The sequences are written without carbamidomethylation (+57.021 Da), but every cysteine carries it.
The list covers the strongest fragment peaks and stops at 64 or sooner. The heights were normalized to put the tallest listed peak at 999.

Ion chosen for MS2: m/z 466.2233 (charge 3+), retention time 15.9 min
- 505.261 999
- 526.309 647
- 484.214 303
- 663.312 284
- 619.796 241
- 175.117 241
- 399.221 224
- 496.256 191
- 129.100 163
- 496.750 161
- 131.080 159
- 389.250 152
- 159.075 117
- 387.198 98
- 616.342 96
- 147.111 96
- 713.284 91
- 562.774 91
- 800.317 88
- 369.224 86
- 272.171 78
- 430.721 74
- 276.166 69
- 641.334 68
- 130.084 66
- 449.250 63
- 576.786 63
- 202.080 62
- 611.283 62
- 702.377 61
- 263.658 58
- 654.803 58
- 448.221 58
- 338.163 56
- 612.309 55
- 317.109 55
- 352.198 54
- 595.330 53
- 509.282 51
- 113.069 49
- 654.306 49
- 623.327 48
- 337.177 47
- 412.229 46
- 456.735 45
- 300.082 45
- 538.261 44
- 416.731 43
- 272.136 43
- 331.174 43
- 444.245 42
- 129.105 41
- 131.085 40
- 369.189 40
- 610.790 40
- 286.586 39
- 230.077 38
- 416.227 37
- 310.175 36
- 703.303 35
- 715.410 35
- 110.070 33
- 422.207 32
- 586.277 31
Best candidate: ASNDPDRN[Deamidated]HLTR
How sure: very strong
Modified residues: deamidation on N8
Precursor mass error: -0.7 ppm
Intensity explained: 71%
Bonds covered: 11 of 11
From protein: Basigin (BSG, P35613)
Protein positions: 110-121
Neutral mass: 1395.648 Da
Interpreted peaks: imm. H at 110.070, a2 at 131.080, b2 at 159.075, y1 at 175.117, internal SN at 202.080, internal ND at 230.077, y4²⁺ at 263.658, internal DR at 272.136, y2 at 276.166, internal SND at 317.109, internal HLT at 352.198, internal PDR at 369.189, y3 at 389.250, y6²⁺ at 399.221, y7-NH3²⁺ at 448.221, y7²⁺ at 456.735, internal DPDR at 484.214, y8-H2O²⁺ at 496.256, y8-NH3²⁺ at 496.750, y8²⁺ at 505.261, y4-NH3 at 509.282, y4 at 526.309, y9²⁺ at 562.774, y10-H2O²⁺ at 610.790, y10-NH3²⁺ at 611.283, y10²⁺ at 619.796, y5-H2O at 623.327, y5 at 641.334, y11-H2O²⁺ at 654.306, y11-NH3²⁺ at 654.803, y11²⁺ at 663.312

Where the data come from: Taxon: Homo sapiens. Sample conditions: clinical group: histologically normal; time: adult; material: retina; extract: basic reversed-phase peptide fractionation; method: basic reversed-phase fractionation, LTQ Orbitrap Elite; fraction: 10. The digest was prepared with trypsin. Fragmentation method: HCD.